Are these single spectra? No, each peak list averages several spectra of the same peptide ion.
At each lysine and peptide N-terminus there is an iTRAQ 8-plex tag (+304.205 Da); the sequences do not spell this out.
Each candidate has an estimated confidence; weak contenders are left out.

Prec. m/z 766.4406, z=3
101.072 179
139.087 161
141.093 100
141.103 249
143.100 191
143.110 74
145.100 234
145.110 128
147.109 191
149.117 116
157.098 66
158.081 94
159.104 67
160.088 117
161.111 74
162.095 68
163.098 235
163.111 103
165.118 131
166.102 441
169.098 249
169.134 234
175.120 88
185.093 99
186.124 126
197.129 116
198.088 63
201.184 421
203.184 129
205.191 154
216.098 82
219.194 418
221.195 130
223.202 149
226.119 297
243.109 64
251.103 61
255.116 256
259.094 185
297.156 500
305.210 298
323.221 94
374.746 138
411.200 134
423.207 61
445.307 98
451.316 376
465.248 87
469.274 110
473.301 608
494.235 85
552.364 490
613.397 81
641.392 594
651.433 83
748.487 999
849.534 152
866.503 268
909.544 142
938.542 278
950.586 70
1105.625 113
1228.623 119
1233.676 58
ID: PAPAPQAPAQNTTPVTK
Assignment confidence: 99%
Other possibilities: none
PTMs: only the fixed ones; Molecular formula: C88[13C]14H169N27[15N]2O30; Monoisotopic mass: 2296.3001 Da; Intensity explained: 43%; Cleavages seen: 11 of 16
Peak assignments:
  451.316 y1
  552.364 y2
  651.433 y3
  748.487 y4
  374.746 y4^2+
  849.534 y5
  950.586 y6
  473.301 b2
  641.392 b4
  866.503 b6
  1105.625 b9
  1233.676 b10
  445.307 a2
  613.397 a4
  297.156 int APQ
  411.200 int PAQN
  465.248 int PAPQA
  101.072 immonium Q
  305.210 whole tag

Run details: Sample source (organism): Escherichia coli. The method of fragmentation was HCD.